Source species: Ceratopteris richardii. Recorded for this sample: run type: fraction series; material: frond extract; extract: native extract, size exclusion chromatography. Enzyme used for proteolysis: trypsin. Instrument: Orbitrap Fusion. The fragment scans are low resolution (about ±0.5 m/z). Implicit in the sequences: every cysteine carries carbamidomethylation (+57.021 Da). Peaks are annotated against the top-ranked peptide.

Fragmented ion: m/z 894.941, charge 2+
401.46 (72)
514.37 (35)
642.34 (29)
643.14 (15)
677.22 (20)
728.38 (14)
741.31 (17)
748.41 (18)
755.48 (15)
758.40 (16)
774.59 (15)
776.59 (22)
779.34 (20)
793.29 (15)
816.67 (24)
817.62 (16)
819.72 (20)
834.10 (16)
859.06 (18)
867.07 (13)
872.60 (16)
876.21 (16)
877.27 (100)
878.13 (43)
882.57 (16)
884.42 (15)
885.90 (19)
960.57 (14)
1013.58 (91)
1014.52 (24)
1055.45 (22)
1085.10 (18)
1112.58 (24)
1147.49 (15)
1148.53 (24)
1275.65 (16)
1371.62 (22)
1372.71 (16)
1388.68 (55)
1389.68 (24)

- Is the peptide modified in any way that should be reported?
  No reportable modification.

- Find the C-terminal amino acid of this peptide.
  R = arginine.

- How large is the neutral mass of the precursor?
  By the relation M = (m/z − 1.00728) × 2, M is 1787.867 Da.

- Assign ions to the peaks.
  401.46 = y3, 514.37 = y4, 642.34 = y5, 643.14 = y5 13C, 677.22 = b7, 748.41 = a8, 755.48 = y6, 758.40 = b8-H2O, 884.42 = y7, 885.90 = precursor-H2O++, 1013.58 = y8, 1014.52 = y8 13C, 1112.58 = y9, 1147.49 = b11, 1275.65 = b12, 1371.62 = b13-NH3, 1372.71 = b13-NH3 13C, 1388.68 = b13, 1389.68 = b13 13C

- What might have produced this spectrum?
  GYNGGDLVEELQLPER
ID confidence: near certain, 99%

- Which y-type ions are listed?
  y3, y4, y5, y6, y7, y8 and y9.

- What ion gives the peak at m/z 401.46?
  Peak m/z 401.46 -> y3: the last 3 residues (PER), charge 1+.

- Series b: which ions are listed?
  b7, b11, b12 and b13.